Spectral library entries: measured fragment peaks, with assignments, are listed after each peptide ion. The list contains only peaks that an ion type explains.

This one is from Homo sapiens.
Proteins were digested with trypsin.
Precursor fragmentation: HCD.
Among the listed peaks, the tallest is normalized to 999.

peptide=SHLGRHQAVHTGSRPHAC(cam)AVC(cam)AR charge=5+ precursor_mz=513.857
m/z = 790.373 | intensity = 280 | assignment = y14++; m/z = 781.867 | intensity = 128 | assignment = y14-NH3++; m/z = 736.323 | intensity = 293 | assignment = y6; m/z = 721.836 | intensity = 620 | assignment = y13++; m/z = 671.315 | intensity = 379 | assignment = y12++; m/z = 610.655 | intensity = 116 | assignment = b17+++;
m/z = 586.973 | intensity = 321 | assignment = b16+++; m/z = 576.293 | intensity = 473 | assignment = y5; m/z = 553.777 | intensity = 114 | assignment = b10-NH3++; m/z = 510.857 | intensity = 421 | assignment = precursor-NH3^5 2nd isotope; m/z = 510.658 | intensity = 646 | assignment = precursor-NH3^5 isotope; m/z = 510.455 | intensity = 900 | assignment = precursor-NH3^5;
m/z = 510.254 | intensity = 163 | assignment = precursor-H2O^5; m/z = 508.935 | intensity = 113 | assignment = b14+++; m/z = 505.256 | intensity = 442 | assignment = y4; m/z = 496.851 | intensity = 258 | assignment = y22^5 2nd isotope; m/z = 496.653 | intensity = 165 | assignment = y22^5 isotope; m/z = 496.450 | intensity = 142 | assignment = y22^5;
m/z = 493.770 | intensity = 108 | assignment = b9++; m/z = 444.235 | intensity = 170 | assignment = b8++; m/z = 406.184 | intensity = 517 | assignment = y3; m/z = 375.199 | intensity = 133 | assignment = b10+++; m/z = 338.181 | intensity = 279 | assignment = b3; m/z = 225.099 | intensity = 999 | assignment = b2;
m/z = 197.103 | intensity = 119 | assignment = a2
Estimated probability: 0.99